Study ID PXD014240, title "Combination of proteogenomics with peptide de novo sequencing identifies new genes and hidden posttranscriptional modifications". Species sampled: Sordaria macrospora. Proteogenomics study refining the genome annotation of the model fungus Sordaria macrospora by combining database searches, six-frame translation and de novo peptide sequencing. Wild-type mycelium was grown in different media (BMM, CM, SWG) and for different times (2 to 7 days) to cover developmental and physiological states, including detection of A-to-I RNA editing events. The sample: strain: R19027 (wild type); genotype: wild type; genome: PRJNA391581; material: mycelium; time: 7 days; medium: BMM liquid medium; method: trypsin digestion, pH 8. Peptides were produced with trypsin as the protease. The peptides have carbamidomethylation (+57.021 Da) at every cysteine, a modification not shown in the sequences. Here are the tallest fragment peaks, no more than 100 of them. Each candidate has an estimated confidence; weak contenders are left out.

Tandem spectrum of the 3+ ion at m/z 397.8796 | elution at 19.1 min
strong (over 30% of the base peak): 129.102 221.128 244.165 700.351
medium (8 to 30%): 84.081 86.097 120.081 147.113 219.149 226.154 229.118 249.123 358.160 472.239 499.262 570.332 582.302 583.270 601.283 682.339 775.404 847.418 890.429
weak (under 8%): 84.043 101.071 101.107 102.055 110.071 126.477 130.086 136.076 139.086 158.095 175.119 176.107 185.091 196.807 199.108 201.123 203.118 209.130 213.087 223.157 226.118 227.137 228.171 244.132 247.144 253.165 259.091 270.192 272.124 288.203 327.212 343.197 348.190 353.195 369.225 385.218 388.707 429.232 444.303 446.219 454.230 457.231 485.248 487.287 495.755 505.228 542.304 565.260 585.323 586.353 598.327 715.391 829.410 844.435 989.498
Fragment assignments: 147.113: y1, 244.165: y2, 487.287: y4, 586.353: y5, 715.391: y6, 844.435: y7, 249.123: b2, 348.190: b3, 129.102: y1-H2O, 130.086: y1-NH3, 226.154: y2-H2O, 227.137: y2-NH3, 221.128: a2, 343.197: internal-VKD, 358.160: internal-VEE, 457.231: internal-VEEV, 472.239: internal-EVKD, 505.228: internal-FVEE, 84.043: imm E-H2O, 84.081: imm K-NH3, 101.107: imm K, 102.055: imm E, 120.081: imm F
Match: TFVEEVKDPK
P(correct): 99%
Lower-ranked matches: n/a
Mass error: -1.1 ppm
Matched intensity: 56%
Cleavages seen: 7 of 9
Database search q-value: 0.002
From protein: T-complex protein 1 subunit zeta (SMACR_06051, A0A8S8ZLC5)
Location: 362-371
Taxon: Sordaria macrospora
Observed mass: 1190.617 Da
Termini: one end was not made by the enzyme
Order taken from the database: T1-F2, K7-D8